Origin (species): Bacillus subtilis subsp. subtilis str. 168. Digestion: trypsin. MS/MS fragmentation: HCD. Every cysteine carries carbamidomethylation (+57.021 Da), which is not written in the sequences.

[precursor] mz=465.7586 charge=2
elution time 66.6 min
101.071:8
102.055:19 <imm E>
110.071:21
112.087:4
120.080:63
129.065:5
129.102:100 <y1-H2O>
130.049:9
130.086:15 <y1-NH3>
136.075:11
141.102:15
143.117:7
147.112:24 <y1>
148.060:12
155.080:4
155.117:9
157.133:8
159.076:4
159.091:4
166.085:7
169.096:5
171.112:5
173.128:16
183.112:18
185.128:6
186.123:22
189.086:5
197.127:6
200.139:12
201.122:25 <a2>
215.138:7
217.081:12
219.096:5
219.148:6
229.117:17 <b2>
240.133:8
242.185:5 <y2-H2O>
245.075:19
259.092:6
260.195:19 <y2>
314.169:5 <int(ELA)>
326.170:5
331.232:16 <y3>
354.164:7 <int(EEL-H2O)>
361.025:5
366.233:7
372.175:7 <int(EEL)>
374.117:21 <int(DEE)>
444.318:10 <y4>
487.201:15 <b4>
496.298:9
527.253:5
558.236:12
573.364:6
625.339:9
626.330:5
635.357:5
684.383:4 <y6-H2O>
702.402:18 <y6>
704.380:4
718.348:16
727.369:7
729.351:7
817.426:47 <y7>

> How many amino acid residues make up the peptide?
It contains 8 residues.

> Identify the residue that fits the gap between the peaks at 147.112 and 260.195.
Gap: 113.083 | Match: leucine or isoleucine (L/I) | Residue mass: 113.084

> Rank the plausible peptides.
IDEELALK
Match probability: 99%

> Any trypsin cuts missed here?
No, none.

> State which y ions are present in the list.
y1, y2, y3, y4, y6 and y7.